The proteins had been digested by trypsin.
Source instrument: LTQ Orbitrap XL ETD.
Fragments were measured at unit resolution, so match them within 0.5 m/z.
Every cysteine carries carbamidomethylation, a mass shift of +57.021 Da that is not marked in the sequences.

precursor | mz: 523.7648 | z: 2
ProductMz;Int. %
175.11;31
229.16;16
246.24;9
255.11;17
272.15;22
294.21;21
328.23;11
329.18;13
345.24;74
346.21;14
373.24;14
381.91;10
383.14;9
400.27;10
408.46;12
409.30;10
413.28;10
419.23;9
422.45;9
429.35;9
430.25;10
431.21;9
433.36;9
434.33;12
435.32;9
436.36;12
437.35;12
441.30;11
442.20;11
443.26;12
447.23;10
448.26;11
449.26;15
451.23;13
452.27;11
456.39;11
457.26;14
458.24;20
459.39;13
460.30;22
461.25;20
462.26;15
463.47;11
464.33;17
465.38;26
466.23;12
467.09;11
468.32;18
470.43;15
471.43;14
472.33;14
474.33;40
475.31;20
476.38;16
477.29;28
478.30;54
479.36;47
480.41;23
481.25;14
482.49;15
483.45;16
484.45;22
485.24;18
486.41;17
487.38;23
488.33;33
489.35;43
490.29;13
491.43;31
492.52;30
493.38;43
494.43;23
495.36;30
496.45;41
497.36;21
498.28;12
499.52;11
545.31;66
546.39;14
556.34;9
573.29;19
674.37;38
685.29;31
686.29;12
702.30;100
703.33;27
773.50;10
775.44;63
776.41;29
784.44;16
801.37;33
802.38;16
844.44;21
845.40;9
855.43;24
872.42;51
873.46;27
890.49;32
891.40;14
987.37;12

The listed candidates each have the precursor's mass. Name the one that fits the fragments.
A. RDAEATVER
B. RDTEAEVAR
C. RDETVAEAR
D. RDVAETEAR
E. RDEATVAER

B: RDTEAEVAR.

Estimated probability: 99%
What each peak is: y1 = 175.11 | y2 = 246.24 | y4 = 474.33 | y5 = 545.31 | y6 = 674.37 | y7 = 775.44 | y8 = 890.49 | b2 = 272.15 | b3 = 373.24 | b5 = 573.29 | b6 = 702.30 | b7 = 801.37 | b8 = 872.42 | y3-NH3 = 328.23 | y4-NH3 = 457.26 | b2-NH3 = 255.11 | b6-NH3 = 685.29 | b8-NH3 = 855.43 | y3 or a3 = 345.24 | y5 iso1 = 546.39 | b6-NH3 iso1 = 686.29 | b6 iso1 = 703.33 | y7 iso1 = 776.41 | b7 iso1 = 802.38 | b8 iso1 = 873.46 | y8 iso1 = 891.40